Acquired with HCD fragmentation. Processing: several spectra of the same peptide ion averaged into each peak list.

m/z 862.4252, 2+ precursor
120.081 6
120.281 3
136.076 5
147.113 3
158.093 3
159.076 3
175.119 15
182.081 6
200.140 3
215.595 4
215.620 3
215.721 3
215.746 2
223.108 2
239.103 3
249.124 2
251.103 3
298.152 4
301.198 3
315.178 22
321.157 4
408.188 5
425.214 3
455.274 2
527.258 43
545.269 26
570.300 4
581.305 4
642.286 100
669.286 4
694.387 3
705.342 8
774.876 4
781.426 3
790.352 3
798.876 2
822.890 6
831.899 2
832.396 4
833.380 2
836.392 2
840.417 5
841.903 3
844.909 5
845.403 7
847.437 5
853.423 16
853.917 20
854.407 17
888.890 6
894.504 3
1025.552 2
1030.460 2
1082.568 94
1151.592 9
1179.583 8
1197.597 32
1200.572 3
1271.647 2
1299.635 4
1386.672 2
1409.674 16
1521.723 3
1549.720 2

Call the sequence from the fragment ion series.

Precursor m/z = 862.4252, charge = 2+, neutral mass = 1722.836 Da.

Take water plus a proton (19.018) as the start and read the y series from the C-terminus:
y1 175.119: +156.101 = R
y3 425.214: +250.095 = a gap that may be C + F, or S + Y (this step gives no order)
y ion 581.305: +156.091 = a gap that may be R, or G + V (this step gives no order)
y ion 694.387: +113.082 = L/I
y ion 781.426: +87.039 = S
y ion 894.504: +113.078 = L/I
y ion 1025.552: +131.048 = M
y ion 1082.568: +57.016 = G
y ion 1197.597: +115.029 = tentatively D
y ion 1409.674: +212.077 = a gap that may be D + P (this step gives no order)
How far from the last y ion to MH+? 314.17 = a gap that may be K + W (this step gives no order)

b ions read from the N-terminal end; the starting point is a proton (1.007):
b2 159.076: +158.069 = a gap that may be A + S, or G + T (this step gives no order)
b3 315.178: +156.102 = R
b5 527.258: +212.080 = a gap that may be D + P (this step gives no order)
b6 642.286: +115.028 = tentatively D
b ion 1030.460: +388.174 = an open gap
b ion 1200.572: +170.112 = a gap that may be A + V, or G + L/I (this step gives no order)
b ion 1299.635: +99.063 = V
b ion 1386.672: +87.037 = S
b ion 1549.720: +163.048 = Y
MH+ - H2O - last b ion: 156.11 = R

Across the two ladders, b 1200.572 to the complement of y 581.305: 57.03 = G

Combined: [158.069]R[212.080][115.028]GMLSLGVSYR. These steps give only the mass of each gap. Mass does not tell L from I, so L stands for either.

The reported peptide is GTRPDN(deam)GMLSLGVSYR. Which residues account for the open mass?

158.069: GT, 158.069 by calculation
212.080: PD, 212.080 by calculation
115.028: N(deam), 115.027 by calculation
The peptide's calculated mass is 1722.836 Da.

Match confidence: firm
Ion assignments: 642.29 is b6, 1082.57 is y10, 527.26 is b5, 1197.60 is y11, 315.18 is b3, 853.92 is parent-17^2, 854.41 is parent-17^2 M+1, 1409.67 is y13, 853.42 is parent-18^2, 175.12 is y1, 1179.58 is y11-18, 705.34 is y13^2, 408.19 is y3-17, 136.08 is immonium Y, 774.88 is y14-17^2, 298.15 is b3-17, 321.16 is y2-17, 1299.64 is b13, 581.31 is y5, 425.21 is y3, 1200.57 is b12, 781.43 is y7, 158.09 is y1-17, 694.39 is y6, 894.50 is y8, 1521.72 is a15, 251.10 is int(SY), 159.08 is b2, 223.11 is int(SY-28), 1025.55 is y9, 1271.65 is a13, 1030.46 is b10, 1549.72 is b15, 1386.67 is b14